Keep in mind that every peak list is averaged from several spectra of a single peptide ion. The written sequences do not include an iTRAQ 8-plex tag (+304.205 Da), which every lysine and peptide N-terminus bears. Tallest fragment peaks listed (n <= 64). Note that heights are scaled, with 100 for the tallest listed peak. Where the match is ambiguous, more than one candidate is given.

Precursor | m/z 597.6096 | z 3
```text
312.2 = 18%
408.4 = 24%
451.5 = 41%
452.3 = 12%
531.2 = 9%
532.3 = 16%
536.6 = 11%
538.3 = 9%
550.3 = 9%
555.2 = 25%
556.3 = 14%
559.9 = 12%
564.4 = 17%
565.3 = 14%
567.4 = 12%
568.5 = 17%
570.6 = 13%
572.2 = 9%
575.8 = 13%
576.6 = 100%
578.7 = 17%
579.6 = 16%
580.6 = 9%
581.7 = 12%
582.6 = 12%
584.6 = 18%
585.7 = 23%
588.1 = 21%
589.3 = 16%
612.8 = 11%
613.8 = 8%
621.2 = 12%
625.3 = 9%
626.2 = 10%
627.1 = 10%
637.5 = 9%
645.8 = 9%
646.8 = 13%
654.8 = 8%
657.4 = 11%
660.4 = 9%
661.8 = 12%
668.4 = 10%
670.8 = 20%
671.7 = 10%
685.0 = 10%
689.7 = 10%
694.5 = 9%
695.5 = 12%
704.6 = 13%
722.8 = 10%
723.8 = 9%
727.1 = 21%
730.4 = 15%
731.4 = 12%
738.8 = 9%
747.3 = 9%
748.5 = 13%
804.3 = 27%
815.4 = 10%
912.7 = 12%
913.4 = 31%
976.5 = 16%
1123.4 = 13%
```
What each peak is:
312.2	y2
408.4	y6(2+)
531.2	y8(2+)
538.3	y4-NH3
555.2	y4
567.4	b2
612.8	y9(2+)
668.4	y5
730.4	b3
815.4	y6
976.5	b5
1123.4	b6
Sequence: M[Oxidation]DYMDFIQDHR - 99%
Calculated mass: 1789.8070 Da
Intensity explained: 18%
Bonds covered: 6 of 10
Taxon: Arabidopsis thaliana

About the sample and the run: The material is from Arabidopsis thaliana. Fragmentation = CID. The fragment scans are low resolution (about ±0.5 m/z).